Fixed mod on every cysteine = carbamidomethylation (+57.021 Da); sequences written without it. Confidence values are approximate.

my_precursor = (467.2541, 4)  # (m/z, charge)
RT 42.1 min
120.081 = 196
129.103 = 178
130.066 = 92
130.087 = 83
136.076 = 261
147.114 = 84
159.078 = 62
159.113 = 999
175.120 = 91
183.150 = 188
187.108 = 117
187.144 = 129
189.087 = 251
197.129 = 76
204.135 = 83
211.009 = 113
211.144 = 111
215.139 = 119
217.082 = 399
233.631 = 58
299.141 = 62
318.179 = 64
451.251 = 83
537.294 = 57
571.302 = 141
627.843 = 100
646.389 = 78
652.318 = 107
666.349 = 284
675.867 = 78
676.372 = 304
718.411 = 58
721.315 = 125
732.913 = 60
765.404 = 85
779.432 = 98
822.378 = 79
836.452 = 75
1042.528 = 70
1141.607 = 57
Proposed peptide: SVSELPIVHRDW(ox)LNGK
P(correct): 20%
Alternatives: SVSELPIVH(ox)RDWLNGK (confidence 10%); SVSELP(ox)IVHRDWLNGK (confidence 10%); something unlisted (confidence 60%)
Too few site-determining ions to place the modification firmly.
Neutral mass: 1864.987 Da
Labelled peaks (top candidate):
120.081 = 196 (n/a)
129.103 = 178 (y1-H2O)
130.066 = 92 (n/a)
130.087 = 83 (y1-NH3)
136.076 = 261 (n/a)
147.114 = 84 (y1)
159.078 = 62 (n/a)
159.113 = 999 (a2)
175.120 = 91 (n/a)
183.150 = 188 (n/a)
187.108 = 117 (b2)
187.144 = 129 (n/a)
189.087 = 251 (n/a)
197.129 = 76 (n/a)
204.135 = 83 (y2)
211.009 = 113 (n/a)
211.144 = 111 (n/a)
215.139 = 119 (n/a)
217.082 = 399 (n/a)
233.631 = 58 (n/a)
299.141 = 62 (n/a)
318.179 = 64 (y3)
451.251 = 83 (n/a)
537.294 = 57 (n/a)
571.302 = 141 (n/a)
627.843 = 100 (n/a)
646.389 = 78 (n/a)
652.318 = 107 (n/a)
666.349 = 284 (n/a)
675.867 = 78 (y11^2)
676.372 = 304 (n/a)
718.411 = 58 (n/a)
721.315 = 125 (n/a)
732.913 = 60 (n/a)
765.404 = 85 (n/a)
779.432 = 98 (n/a)
822.378 = 79 (n/a)
836.452 = 75 (n/a)
1042.528 = 70 (n/a)
1141.607 = 57 (n/a)

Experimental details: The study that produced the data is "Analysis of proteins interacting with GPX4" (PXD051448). Source organism: Homo sapiens. Sample details: strain: HEK293T; material: cell lysate; genotype: empty vector; extract: anti-Flag immunoprecipitation. Proteins were digested with trypsin. Spectra from LTQ Orbitrap, fragmentation method HCD.